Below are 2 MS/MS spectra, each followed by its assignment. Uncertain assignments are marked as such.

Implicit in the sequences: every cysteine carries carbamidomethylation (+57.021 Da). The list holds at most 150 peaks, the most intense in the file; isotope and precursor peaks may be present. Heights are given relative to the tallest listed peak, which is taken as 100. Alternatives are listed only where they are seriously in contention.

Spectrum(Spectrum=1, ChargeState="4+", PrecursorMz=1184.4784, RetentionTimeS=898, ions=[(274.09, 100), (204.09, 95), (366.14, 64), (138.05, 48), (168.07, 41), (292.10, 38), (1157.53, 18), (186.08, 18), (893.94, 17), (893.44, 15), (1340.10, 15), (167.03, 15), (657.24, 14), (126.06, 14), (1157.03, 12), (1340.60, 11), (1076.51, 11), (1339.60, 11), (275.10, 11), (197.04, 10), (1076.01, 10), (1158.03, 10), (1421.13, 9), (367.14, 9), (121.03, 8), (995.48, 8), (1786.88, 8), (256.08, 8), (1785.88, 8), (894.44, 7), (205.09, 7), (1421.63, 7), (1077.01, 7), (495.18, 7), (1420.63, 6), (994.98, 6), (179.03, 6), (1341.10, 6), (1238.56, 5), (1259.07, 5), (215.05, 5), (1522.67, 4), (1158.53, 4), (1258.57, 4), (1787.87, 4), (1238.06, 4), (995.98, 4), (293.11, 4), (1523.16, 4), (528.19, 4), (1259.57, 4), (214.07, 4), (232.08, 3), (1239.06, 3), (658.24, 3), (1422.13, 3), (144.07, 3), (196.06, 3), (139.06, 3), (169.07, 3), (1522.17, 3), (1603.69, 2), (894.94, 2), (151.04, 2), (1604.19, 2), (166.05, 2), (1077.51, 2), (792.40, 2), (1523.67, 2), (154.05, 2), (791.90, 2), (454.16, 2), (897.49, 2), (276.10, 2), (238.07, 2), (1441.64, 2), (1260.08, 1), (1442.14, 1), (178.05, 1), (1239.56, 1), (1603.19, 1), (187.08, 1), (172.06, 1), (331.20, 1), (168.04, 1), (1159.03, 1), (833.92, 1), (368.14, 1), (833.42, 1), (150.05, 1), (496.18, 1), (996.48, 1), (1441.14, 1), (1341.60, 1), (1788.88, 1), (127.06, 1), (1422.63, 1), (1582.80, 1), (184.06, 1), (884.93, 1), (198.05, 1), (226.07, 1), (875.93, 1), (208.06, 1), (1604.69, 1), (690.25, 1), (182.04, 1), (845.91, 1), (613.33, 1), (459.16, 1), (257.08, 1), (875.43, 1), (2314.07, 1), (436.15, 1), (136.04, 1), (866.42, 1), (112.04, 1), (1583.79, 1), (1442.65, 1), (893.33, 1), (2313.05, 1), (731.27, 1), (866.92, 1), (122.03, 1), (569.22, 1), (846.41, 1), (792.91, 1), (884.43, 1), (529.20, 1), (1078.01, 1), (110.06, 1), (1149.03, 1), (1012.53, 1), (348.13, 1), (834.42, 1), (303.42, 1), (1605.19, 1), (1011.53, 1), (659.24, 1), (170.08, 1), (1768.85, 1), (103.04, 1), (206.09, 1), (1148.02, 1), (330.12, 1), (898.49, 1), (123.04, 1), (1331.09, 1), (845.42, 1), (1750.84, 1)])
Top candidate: unassigned

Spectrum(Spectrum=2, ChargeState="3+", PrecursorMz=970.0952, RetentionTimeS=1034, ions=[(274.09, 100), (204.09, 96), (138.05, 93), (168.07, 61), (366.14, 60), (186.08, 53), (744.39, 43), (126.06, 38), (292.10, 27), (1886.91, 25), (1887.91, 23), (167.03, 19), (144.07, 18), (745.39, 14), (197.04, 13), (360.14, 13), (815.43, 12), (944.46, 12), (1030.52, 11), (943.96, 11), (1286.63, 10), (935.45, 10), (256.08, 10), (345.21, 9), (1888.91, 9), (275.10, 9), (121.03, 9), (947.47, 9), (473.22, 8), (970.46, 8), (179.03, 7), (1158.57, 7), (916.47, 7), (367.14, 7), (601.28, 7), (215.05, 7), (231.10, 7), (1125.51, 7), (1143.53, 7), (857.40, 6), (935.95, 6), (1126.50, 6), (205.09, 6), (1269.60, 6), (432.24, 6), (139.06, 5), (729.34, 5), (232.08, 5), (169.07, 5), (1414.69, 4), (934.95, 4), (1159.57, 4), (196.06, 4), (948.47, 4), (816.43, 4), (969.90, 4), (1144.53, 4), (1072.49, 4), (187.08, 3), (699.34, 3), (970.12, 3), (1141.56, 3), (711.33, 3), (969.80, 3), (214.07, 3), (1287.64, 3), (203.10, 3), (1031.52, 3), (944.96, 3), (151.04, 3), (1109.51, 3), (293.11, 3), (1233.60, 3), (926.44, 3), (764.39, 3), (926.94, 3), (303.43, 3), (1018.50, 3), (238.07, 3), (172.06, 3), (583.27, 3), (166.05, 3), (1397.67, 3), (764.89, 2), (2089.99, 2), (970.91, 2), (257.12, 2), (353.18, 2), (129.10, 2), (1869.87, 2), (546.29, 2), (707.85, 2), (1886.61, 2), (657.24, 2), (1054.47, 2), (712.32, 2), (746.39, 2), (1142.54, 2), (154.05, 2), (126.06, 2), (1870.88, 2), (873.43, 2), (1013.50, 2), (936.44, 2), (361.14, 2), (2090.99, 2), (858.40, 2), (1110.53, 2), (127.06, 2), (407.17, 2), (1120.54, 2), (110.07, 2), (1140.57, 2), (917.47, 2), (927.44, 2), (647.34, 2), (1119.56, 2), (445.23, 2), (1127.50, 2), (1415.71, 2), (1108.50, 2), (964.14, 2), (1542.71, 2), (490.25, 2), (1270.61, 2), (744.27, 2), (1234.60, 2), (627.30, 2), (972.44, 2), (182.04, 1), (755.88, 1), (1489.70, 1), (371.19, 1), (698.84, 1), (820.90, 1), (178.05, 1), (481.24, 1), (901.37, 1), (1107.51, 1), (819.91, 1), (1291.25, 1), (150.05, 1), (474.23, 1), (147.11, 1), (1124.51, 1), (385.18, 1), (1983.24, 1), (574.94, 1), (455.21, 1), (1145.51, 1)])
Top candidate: TEELQQQNTAPTNSPTK + O-linked sugar of composition HexNAc2Hex2NeuAc1 (+1021.360 Da) (site open) (fairly high)
Explained peaks:
345.21: y3
432.24: y4
546.29: y5
647.34: y6
744.39: y7
815.43: y8
916.47: y9
1030.52: y10
1158.57: y11
1286.63: y12
1414.69: y13
707.85: y13 2+
764.39: y14 2+
231.10: b2
360.14: b3
473.22: b4
601.28: b5
729.34: b6
857.40: b7
1072.49: b9
1143.53: b10
1542.71: b14
129.10: y1-H2O
1140.57: y11-H2O
1269.60: y12-NH3
1397.67: y13-NH3
698.84: y13-H2O 2+
699.34: y13-NH3 2+
755.88: y14-NH3 2+
583.27: b5-H2O
711.33: b6-H2O
712.32: b6-NH3
1054.47: b9-H2O
1125.51: b10-H2O
203.10: a2
445.23: a4
138.05: oxonium HexNAc fragment
144.07: oxonium HexNAc fragment
168.07: oxonium HexNAc-2H2O
186.08: oxonium HexNAc-H2O
204.09: oxonium HexNAc
274.09: oxonium NeuAc-H2O
292.10: oxonium NeuAc
366.14: oxonium HexHexNAc
657.24: oxonium HexHexNAcNeuAc
943.96: Y0 2+
1886.91: Y0
2089.99: Y1
257.12: int. QQ
353.18: int. ELQ-H2O
371.19: int. ELQ
385.18: int. QQQ
139.06: oxonium HexNAc fragment M+1
169.07: oxonium HexNAc-2H2O M+1
187.08: oxonium HexNAc-H2O M+1
205.09: oxonium HexNAc M+1
275.10: oxonium NeuAc-H2O M+1
293.11: oxonium NeuAc M+1
361.14: b3 M+1
367.14: oxonium HexHexNAc M+1
474.23: b4 M+1
745.39: y7 M+1
764.89: y14 2+ M+1
816.43: y8 M+1
858.40: b7 M+1
944.46: Y0 2+ M+1
944.96: Y0 2+ M+2
1031.52: y10 M+1
1144.53: b10 M+1
1159.57: y11 M+1
1270.61: y12-NH3 M+1
1287.64: y12 M+1
1887.91: Y0 M+1
1888.91: Y0 M+2
2090.99: Y1 M+1

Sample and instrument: Peptides were generated by digestion with trypsin. Run on Q Exactive HF-X.